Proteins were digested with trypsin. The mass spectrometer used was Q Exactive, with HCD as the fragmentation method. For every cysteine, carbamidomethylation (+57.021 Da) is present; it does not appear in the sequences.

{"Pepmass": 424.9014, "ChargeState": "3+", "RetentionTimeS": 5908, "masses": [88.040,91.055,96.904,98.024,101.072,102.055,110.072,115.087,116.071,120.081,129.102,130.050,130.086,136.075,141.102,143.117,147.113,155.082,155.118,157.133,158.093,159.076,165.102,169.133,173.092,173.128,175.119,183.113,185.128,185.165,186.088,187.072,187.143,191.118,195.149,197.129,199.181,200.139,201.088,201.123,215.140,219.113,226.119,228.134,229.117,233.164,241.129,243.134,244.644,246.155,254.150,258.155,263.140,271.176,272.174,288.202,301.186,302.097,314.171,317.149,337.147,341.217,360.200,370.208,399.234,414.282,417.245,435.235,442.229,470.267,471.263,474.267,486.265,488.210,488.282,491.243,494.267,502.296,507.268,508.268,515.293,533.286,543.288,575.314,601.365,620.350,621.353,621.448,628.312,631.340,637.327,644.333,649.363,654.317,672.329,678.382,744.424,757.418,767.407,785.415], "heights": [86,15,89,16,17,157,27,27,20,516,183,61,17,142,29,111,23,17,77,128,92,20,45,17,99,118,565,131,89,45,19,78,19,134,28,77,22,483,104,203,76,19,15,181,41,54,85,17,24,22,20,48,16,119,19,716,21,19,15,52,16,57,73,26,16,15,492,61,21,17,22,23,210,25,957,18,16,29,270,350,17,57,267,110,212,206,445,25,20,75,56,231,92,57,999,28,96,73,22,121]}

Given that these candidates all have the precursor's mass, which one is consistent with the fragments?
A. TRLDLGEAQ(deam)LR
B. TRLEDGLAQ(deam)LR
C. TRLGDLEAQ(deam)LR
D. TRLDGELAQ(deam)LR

D. Matching b and y ions: 9 for A, 11 for B, 9 for C and 13 for D.

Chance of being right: 99%
Ion assignments: imm(D) = 88.040 | imm(E) = 102.055 | internal LA-CO = 157.133 | y1-NH3 = 158.093 | internal GE-CO = 159.076 | internal AQ(deam)-CO = 173.092 | y1 = 175.119 | internal LA = 185.128 | internal GE = 187.072 | internal AQ(deam) = 201.088 | internal LD-CO = 201.123 | internal EL-CO = 215.140 | internal LD = 229.117 | b2-NH3 = 241.129 | internal EL = 243.134 | y4(2+) = 244.644 | b2 = 258.155 | b5-H2O(2+) = 263.140 | y2-NH3 = 271.176 | y2 = 288.202 | y5(2+) = 301.186 | internal DGE = 302.097 | internal ELA = 314.171 | y3-H2O = 399.234 | y3 = 417.245 | b4 = 486.265 | y4 = 488.282 | y9(2+) = 508.268 | a5 = 515.293 | b5 = 543.288 | y5 = 601.365 | a6 = 644.333 | b6-H2O = 654.317 | b6 = 672.329 | a7 = 757.418 | b7-H2O = 767.407 | b7 = 785.415